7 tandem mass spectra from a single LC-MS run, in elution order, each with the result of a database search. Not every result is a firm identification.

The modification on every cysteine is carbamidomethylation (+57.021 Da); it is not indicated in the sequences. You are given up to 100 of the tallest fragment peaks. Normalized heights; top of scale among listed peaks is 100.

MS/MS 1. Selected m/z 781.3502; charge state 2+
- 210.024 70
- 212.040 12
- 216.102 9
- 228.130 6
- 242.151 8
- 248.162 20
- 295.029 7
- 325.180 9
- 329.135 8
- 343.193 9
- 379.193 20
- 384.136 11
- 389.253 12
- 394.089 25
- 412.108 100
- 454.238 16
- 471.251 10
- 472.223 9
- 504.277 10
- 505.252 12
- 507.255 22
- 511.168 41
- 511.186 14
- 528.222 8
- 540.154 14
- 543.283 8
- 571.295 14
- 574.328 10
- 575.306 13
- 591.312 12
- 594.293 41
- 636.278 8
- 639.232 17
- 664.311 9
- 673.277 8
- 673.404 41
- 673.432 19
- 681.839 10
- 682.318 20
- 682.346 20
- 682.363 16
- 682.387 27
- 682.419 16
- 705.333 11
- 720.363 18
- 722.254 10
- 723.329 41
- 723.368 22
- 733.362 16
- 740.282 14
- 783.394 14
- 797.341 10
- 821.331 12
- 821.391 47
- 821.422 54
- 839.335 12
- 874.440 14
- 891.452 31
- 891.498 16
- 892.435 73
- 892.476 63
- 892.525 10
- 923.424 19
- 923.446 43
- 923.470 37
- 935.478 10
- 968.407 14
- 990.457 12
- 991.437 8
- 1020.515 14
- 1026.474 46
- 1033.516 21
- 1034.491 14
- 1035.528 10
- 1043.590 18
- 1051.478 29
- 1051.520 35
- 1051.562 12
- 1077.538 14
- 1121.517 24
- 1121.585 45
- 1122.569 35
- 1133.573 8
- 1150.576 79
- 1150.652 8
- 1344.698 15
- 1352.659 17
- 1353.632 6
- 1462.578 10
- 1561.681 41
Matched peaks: 723.368 (y7+), 923.446 (y9+), 639.232 (b5+), 839.335 (b7+)
Proposed peptides:
1) CTFETEAGGFLSSR | 0.60

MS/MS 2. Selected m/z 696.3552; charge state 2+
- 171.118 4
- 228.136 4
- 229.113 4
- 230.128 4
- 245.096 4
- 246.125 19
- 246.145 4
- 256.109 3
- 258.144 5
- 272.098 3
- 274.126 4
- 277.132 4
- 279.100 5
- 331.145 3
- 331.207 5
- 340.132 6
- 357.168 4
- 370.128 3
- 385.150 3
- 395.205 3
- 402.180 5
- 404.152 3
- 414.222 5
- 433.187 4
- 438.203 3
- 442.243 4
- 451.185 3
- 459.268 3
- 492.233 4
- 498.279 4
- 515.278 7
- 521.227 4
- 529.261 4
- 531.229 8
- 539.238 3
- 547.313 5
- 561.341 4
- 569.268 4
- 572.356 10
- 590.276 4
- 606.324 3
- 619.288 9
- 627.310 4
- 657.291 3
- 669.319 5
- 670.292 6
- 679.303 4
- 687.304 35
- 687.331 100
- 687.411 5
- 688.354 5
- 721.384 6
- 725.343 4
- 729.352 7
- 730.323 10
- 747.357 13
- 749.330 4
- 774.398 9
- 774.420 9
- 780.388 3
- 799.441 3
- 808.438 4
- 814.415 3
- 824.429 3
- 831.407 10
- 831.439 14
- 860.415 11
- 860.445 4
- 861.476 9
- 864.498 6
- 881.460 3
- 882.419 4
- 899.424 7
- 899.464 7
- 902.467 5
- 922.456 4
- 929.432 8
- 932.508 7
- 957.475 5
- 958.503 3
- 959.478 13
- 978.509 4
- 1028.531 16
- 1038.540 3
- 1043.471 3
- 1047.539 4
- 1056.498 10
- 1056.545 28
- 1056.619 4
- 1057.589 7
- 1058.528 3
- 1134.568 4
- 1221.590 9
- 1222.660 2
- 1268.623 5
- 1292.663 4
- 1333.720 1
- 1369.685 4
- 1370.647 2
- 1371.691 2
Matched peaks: 547.313 (y5+), 861.476 (y8+), 932.508 (y9+), 1047.539 (y10+), 1134.568 (y11+), 1221.590 (y12+), 258.144 (b3+)
Proposed peptides:
1) VASSDASNIEASIK | 0.90
Modified residues: none
Monoisotopic mass: 1390.6940 Da
Bond coverage: 6 of 13

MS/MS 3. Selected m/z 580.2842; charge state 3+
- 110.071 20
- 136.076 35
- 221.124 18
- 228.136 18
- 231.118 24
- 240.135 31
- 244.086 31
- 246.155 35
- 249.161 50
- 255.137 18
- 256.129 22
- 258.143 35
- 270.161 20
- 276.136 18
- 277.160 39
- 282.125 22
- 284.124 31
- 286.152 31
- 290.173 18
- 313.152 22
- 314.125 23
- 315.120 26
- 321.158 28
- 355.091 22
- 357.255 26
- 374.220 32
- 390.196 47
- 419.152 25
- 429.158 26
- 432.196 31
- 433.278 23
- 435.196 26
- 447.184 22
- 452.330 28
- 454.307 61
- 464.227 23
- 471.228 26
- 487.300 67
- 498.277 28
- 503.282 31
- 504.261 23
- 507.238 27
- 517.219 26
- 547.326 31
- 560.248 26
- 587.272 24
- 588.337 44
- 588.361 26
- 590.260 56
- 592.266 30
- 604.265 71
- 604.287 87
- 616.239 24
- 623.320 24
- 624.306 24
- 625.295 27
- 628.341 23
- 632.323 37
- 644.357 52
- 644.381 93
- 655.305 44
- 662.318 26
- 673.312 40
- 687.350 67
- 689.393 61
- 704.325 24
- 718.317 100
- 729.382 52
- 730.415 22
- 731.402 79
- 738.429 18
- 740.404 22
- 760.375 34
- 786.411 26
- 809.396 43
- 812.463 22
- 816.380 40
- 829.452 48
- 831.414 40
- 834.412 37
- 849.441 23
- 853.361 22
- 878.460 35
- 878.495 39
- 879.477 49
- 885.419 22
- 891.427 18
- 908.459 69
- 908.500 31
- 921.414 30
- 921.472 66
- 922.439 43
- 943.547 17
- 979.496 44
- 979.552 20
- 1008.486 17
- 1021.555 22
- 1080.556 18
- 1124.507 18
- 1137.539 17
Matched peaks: 246.155 (y2+), 374.220 (y3+), 487.300 (y4+), 588.337 (y5+), 689.393 (y6+), 849.441 (y7+), 277.160 (b2+), 831.414 (y7-H2O+), 249.161 (a2+), 136.076 (imm(Y))
Proposed peptides:
1) LYAVNAEECTTLQAR | 0.90
Modified residues: only the fixed ones
Monoisotopic mass: 1737.8356 Da
Bond coverage: 7 of 14

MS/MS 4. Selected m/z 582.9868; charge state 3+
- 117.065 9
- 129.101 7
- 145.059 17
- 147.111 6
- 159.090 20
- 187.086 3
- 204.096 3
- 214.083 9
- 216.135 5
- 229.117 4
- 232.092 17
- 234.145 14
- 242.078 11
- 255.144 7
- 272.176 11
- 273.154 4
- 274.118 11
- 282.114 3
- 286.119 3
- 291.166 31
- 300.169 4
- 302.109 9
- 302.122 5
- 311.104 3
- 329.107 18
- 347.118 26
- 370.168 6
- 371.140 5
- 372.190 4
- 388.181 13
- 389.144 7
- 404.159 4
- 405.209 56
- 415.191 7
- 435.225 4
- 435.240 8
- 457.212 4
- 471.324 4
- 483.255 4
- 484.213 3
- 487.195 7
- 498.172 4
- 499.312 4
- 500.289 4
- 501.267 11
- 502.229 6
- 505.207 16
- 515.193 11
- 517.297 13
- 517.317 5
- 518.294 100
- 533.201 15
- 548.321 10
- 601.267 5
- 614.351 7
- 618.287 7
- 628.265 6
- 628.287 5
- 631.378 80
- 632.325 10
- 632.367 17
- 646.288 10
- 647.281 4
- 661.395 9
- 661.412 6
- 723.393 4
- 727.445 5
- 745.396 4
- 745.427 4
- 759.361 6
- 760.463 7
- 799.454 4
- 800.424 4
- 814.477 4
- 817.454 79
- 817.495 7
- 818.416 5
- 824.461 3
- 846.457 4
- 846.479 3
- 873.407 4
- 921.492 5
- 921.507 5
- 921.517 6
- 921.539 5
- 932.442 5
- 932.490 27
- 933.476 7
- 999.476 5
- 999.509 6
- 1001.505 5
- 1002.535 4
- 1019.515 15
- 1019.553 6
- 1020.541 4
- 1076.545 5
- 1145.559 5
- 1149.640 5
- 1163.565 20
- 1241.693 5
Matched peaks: 147.111 (y1+), 234.145 (y2+), 517.297 (y5+), 632.325 (y6+), 745.396 (y7+), 846.457 (y8+), 933.476 (y9+), 1020.541 (y10+), 273.154 (b3+), 727.445 (b7+), 814.477 (b8+), 1002.535 (b10+), 129.101 (y1-H2O+), 216.135 (y2-H2O+), 255.144 (b3-H2O+)
Proposed peptides:
1) KGSLLIDSSTIDPSVSK | 0.90
Modified residues: none
Monoisotopic mass: 1745.9411 Da
Bond coverage: 9 of 16

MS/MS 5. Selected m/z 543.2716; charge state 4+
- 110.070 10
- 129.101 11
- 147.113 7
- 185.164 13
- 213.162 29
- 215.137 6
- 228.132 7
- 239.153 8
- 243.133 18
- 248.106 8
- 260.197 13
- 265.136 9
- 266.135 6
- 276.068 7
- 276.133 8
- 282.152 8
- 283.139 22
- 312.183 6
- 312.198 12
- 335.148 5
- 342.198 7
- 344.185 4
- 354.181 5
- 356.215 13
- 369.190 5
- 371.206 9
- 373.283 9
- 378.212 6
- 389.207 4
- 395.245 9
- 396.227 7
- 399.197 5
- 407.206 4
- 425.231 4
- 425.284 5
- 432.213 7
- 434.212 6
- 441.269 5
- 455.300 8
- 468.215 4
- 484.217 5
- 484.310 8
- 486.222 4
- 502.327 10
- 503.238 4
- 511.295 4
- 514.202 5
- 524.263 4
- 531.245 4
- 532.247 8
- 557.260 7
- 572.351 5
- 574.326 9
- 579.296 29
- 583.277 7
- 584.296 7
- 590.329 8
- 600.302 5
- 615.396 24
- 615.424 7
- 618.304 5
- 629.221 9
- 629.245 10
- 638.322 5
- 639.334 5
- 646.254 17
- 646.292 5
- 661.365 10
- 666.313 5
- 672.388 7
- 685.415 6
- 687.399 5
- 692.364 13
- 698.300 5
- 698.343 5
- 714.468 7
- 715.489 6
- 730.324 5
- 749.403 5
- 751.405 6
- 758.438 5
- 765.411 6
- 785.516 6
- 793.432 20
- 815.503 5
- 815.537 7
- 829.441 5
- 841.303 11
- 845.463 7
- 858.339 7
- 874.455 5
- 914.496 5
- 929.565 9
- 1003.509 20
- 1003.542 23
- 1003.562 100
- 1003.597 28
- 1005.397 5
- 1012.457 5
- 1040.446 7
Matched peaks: 147.113 (y1+), 260.197 (y2+), 373.283 (y3+), 502.327 (y4+), 615.396 (y5+), 714.468 (y6+), 815.537 (y7+), 929.565 (y8+), 356.215 (y9+++), 276.068 (b2+), 531.245 (b4+), 646.254 (b5+), 858.339 (b7+), 129.101 (y1-H2O+), 484.310 (y4-H2O+), 514.202 (b4-NH3+), 629.245 (b5-NH3+), 841.303 (b7-NH3+), 1040.446 (b9-CH4SO+), 503.238 (a4+), 110.070 (imm(H))
Proposed peptides:
1) CDVRDPDM(ox)VHNTVLELIK | 0.99
Modified residues: oxidation on M8
Monoisotopic mass: 2169.0558 Da
Bond coverage: 13 of 17

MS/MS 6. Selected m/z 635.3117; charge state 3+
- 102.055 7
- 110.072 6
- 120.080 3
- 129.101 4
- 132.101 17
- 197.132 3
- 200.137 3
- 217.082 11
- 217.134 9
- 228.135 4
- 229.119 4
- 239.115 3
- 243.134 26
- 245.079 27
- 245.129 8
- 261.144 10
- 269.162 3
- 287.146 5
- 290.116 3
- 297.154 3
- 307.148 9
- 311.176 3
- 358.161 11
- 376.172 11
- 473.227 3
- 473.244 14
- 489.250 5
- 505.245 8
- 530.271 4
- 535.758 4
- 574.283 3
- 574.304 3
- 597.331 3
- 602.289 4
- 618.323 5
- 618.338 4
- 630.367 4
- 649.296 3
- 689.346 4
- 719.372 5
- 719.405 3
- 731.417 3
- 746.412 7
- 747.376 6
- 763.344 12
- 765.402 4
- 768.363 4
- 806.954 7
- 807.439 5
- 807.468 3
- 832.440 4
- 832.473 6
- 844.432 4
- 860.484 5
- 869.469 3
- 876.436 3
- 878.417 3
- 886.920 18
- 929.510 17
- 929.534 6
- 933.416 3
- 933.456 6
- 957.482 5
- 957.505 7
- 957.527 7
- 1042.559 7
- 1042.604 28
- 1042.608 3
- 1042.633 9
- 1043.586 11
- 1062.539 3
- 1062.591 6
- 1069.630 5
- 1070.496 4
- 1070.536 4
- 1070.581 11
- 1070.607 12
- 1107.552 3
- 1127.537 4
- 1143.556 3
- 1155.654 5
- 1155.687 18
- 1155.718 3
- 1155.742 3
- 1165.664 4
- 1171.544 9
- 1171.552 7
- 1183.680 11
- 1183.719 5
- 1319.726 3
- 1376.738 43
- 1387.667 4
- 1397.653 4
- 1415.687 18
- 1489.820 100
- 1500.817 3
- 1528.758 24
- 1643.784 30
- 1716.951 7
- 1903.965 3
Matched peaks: 132.101 (y1+), 261.144 (y2+), 376.172 (y3+), 489.250 (y4+), 505.245 (b5+), 649.296 (b7+), 763.344 (b8+), 876.436 (b9+), 933.456 (b10+), 1070.496 (b11+), 535.758 (b11++), 1171.552 (b12+), 1415.687 (b14+), 1528.758 (b15+), 1643.784 (b16+), 886.920 (b17++), 243.134 (y2-H2O+), 358.161 (y3-H2O+), 618.323 (y5-H2O+), 1107.552 (b12-CH4SO+), 1397.653 (b14-H2O+), 878.417 (b17-NH3++), 1143.556 (a12+), 290.116 (internal M(ox)AA), 102.055 (imm(E)), 110.072 (imm(H)), 120.080 (imm(F))
Proposed peptides:
1) KSM(ox)AASGNLGHTPFLDEL | 0.99
Modified residues: oxidation on M3
Monoisotopic mass: 1902.9146 Da
Bond coverage: 11 of 17

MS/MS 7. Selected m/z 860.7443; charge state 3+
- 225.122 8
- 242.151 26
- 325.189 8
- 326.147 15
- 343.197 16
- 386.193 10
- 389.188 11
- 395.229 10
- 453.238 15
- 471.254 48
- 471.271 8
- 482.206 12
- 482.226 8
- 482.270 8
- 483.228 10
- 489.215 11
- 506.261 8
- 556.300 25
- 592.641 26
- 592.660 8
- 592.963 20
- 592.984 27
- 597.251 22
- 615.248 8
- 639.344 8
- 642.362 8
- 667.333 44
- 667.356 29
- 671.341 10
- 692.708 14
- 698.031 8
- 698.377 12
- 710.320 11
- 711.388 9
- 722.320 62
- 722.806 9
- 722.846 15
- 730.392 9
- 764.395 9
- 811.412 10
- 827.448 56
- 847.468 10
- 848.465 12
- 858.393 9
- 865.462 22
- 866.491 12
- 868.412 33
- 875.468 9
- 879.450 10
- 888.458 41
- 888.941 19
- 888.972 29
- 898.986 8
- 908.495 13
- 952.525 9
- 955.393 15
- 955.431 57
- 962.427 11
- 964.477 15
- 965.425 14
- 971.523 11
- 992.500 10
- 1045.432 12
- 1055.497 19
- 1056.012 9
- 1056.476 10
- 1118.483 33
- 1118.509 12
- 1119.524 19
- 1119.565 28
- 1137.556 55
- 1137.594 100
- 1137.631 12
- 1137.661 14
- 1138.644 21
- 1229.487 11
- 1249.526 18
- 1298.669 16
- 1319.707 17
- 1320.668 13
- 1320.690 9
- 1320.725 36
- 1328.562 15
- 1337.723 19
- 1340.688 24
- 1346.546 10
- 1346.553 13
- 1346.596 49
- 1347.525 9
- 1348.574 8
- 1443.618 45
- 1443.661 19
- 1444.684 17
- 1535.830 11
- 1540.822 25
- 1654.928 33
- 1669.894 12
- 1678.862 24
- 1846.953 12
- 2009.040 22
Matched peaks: 482.226 (y3+), 597.251 (y4+), 710.320 (y5+), 868.412 (y7+), 955.431 (y8+), 1118.483 (y9+), 1249.526 (y10+), 1346.596 (y11+), 1443.661 (y12+), 722.320 (y12++), 858.393 (y15++), 1055.497 (y19++), 1119.524 (y20++), 242.151 (b2+), 343.197 (b3+), 471.254 (b4+), 865.462 (b8+), 952.525 (b9+), 1137.594 (b11+), 1328.562 (y11-H2O+), 225.122 (b2-NH3+), 325.189 (b3-H2O+), 453.238 (b4-H2O+), 847.468 (b8-H2O+), 848.465 (b8-NH3+), 992.500 (b10-NH3+), 1119.565 (b11-H2O+), 395.229 (internal PPSL)
Proposed peptides:
1) LQTQPPSLSGQPPMYSGTLDCFR | 0.99
Modified residues: only the fixed ones
Monoisotopic mass: 2579.2148 Da
Bond coverage: 14 of 22

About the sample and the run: Sampled organism(s): Mus musculus. The study asks whether trimethylamine N-oxide (TMAO), elevated when brown adipose tissue fails in heart failure, impairs cardiac mitochondria. Cardiac mitochondrial fractions from wild-type mice infused with TMAO or PBS were separated by SDS-PAGE; each lane was cut into 7 gel sections and each section digested and injected in duplicate. Conditions of this sample: run type: fraction series; material: cardiac mitochondria; extract: SDS-PAGE in-gel tryptic digest. The sample was digested using trypsin. The peptides were measured on TripleTOF 5600.